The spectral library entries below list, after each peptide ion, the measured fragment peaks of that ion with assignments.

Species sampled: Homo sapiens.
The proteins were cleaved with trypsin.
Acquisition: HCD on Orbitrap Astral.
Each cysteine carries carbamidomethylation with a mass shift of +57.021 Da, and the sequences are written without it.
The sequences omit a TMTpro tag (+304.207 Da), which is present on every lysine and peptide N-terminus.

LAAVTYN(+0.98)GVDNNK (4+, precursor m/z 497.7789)
120.0801 ... 6
136.0752 ... 41 (Imm-Y)
157.0968 ... 8 (internal GV)
173.1292 ... 7 (internal VT-CO)
194.6461 ... 7
201.1227 ... 5 (internal VT)
212.0651 ... 4
230.0773 ... 8 (internal DN)
230.1698 ... 9
237.1232 ... 25 (internal TY-CO)
265.1183 ... 7 (internal TY)
272.1229 ... 11 (internal N(+0.98)GV)
279.0970 ... 9 (internal YN(+0.98))
299.1479 ... 4
302.1574 ... 5
304.2148 ... 4
305.2149 ... 36 (tag ion)
336.1190 ... 7 (internal YN(+0.98)G)
348.2558 ... 16
355.1617 ... 5
380.1452 ... 6 (internal TYN(+0.98))
380.7481 ... 8
387.1507 ... 5 (internal N(+0.98)GVD)
388.2868 ... 30
389.1890 ... 7
390.3029 ... 5 (a1)
407.1917 ... 7
418.2974 ... 32 (b1)
437.1650 ... 5 (internal TYN(+0.98)G)
439.2786 ... 13
446.2336 ... 4
451.3185 ... 52 (y1)
453.2761 ... 5
458.7497 ... 4
461.3034 ... 6
488.3318 ... 7
489.3342 ... 51 (b2)
493.5218 ... 10 (precursor-NH3^4+)
508.2419 ... 5
510.7867 ... 8
532.3766 ... 7 (a3)
533.2766 ... 5 (y7^2+)
539.3017 ... 4
542.0615 ... 4
548.3378 ... 10 (y2-NH3)
560.3736 ... 100 (b3)
565.3615 ... 20 (y2)
614.8074 ... 22 (y8^2+)
645.3464 ... 5
647.3220 ... 8
659.4409 ... 41 (b4)
662.3751 ... 6 (y3-NH3)
665.3307 ... 8 (y9^2+)
679.4109 ... 11
712.3667 ... 4
742.4775 ... 9 (b5-H2O)
760.4877 ... 11 (b5)
777.4052 ... 6 (y4-NH3)
794.4299 ... 20 (y4)
832.3773 ... 9
833.4301 ... 7
836.2966 ... 5
952.3422 ... 8
1135.1022 ... 5
Confidence: 0.95

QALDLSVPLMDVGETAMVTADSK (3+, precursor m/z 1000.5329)
201.1242 ... 10 (internal LS)
211.1432 ... 43 (internal PL)
252.0993 ... 9
288.1179 ... 10 (internal GET)
305.2136 ... 12 (tag ion)
342.1836 ... 10 (internal PLM)
400.2200 ... 10
403.2046 ... 10
423.2534 ... 13
433.2742 ... 15 (b1)
451.3208 ... 22 (y1)
457.2102 ... 70 (internal PLMD)
457.7633 ... 29
466.7762 ... 10
538.3480 ... 54 (y2)
556.2797 ... 16 (internal PLMDV)
559.2716 ... 10
606.9967 ... 9
617.3961 ... 45 (b3)
621.3719 ... 10
651.3616 ... 13
653.3780 ... 67 (y3)
663.8497 ... 11
714.3868 ... 10
724.4172 ... 24 (y4)
732.4209 ... 35 (b4)
742.3446 ... 10
790.4105 ... 13
815.4525 ... 13
822.4473 ... 9
825.3848 ... 46
825.4628 ... 96 (y5)
845.5062 ... 20 (b5)
862.4694 ... 9
880.7847 ... 10
896.4210 ... 10
896.4980 ... 11
905.1042 ... 10
914.5248 ... 45 (b6-H2O)
919.4813 ... 9
922.8267 ... 11
924.5302 ... 12 (y6)
932.5333 ... 55 (b6)
951.5231 ... 9
976.0193 ... 9
980.5217 ... 9
985.5186 ... 12
1012.5914 ... 13
1013.5943 ... 80 (b7-H2O)
1016.6290 ... 11
1031.6055 ... 100 (b7)
1039.0364 ... 9
1055.5718 ... 34 (y7)
1095.5817 ... 9
1127.6155 ... 13
1138.6007 ... 12
1165.6127 ... 12
1214.5955 ... 11
1217.9805 ... 17
1259.9938 ... 14
1275.9938 ... 16
1294.1223 ... 10
1372.7777 ... 12 (b10)
1373.7781 ... 14 (b10 isotope)
Confidence: 0.99

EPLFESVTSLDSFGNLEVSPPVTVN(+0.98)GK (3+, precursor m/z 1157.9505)
120.0808 ... 70 (Imm-F)
136.0757 ... 13
157.0961 ... 18
159.0906 ... 30
169.1336 ... 21
172.0624 ... 14
181.0962 ... 14
201.1231 ... 13 (internal VT)
302.1437 ... 15
305.2138 ... 22 (tag ion)
316.1483 ... 15 (internal ESV)
323.2255 ... 14
381.2108 ... 20 (internal VSPP)
390.3033 ... 20
395.7403 ... 14
407.1593 ... 14
416.2219 ... 14
434.2562 ... 60 (b1)
441.2033 ... 14
451.3186 ... 13 (y1)
460.7563 ... 13
461.2569 ... 24
495.2625 ... 21
504.7707 ... 18
508.3404 ... 85 (y2)
515.2974 ... 15
536.8171 ... 13
544.8032 ... 13
556.5700 ... 12
558.8307 ... 27 (y8^2+)
595.3282 ... 12
604.3272 ... 60
609.3284 ... 18
621.3320 ... 13
623.3684 ... 61 (y3)
662.2724 ... 21
676.3905 ... 18
691.0087 ... 18
692.3668 ... 17
732.3448 ... 20
744.3874 ... 13
791.4668 ... 34 (b4)
818.0919 ... 21
823.4805 ... 54 (y5)
880.4511 ... 16
913.6101 ... 34
920.5001 ... 21 (b5)
1021.0229 ... 25
1088.5951 ... 12 (b7-H2O)
1106.6063 ... 29 (b7)
1116.6548 ... 100 (y8)
1135.0983 ... 21
1135.5264 ... 17
1153.2766 ... 15
1203.6844 ... 26 (y9)
1294.6836 ... 16 (b9)
1302.7632 ... 27 (y10)
1325.6810 ... 16
1375.7058 ... 14
1385.0717 ... 21
1431.8163 ... 22 (y11)
1522.8088 ... 18 (b11)
1591.8273 ... 27 (b12-H2O)
1708.6344 ... 23
Confidence: 0.99

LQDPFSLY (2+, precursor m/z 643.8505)
120.0803 ... 6 (Imm-F)
136.0762 ... 8 (Imm-Y)
173.1277 ... 9 (internal SL-CO)
179.1687 ... 2
182.0804 ... 8 (y1)
185.0933 ... 4 (internal DP-CO)
198.0869 ... 2
201.1223 ... 5 (internal SL)
209.6527 ... 2
213.0874 ... 3 (internal DP)
215.0855 ... 2
217.1332 ... 7 (internal PF-CO)
230.1694 ... 3
234.1830 ... 4
244.0932 ... 3 (internal QD)
245.1283 ... 5 (internal PF)
295.1642 ... 7 (y2)
314.1492 ... 25 (internal PFS-H2O)
317.1855 ... 3
331.1932 ... 4
332.1594 ... 9 (internal PFS)
379.7202 ... 7
383.1876 ... 3
390.3031 ... 4 (a1)
418.2982 ... 17 (b1)
419.2625 ... 4
419.5638 ... 5
435.3233 ... 3
439.2560 ... 3
453.2544 ... 7
485.9250 ... 5
506.8111 ... 3
544.3099 ... 13
546.3553 ... 19 (b2)
551.3310 ... 3
635.3442 ... 2 (precursor-NH3^2+)
660.3820 ... 8
661.3842 ... 100 (b3)
672.0306 ... 2
688.3923 ... 6
689.3842 ... 5
705.3843 ... 4
713.0758 ... 15
713.3979 ... 11
823.4803 ... 2
831.5363 ... 2
847.8896 ... 3
886.4843 ... 4
905.4991 ... 6 (b5)
921.5021 ... 3
932.7339 ... 6
933.4880 ... 7
943.0045 ... 3
974.5287 ... 25 (b6-H2O)
987.8154 ... 4
991.0340 ... 3
992.5312 ... 3 (b6)
1036.5435 ... 3
1130.5679 ... 2
1133.0146 ... 3
1136.0638 ... 6
1185.0453 ... 3
1258.2810 ... 3
1442.0353 ... 4
Confidence: 0.99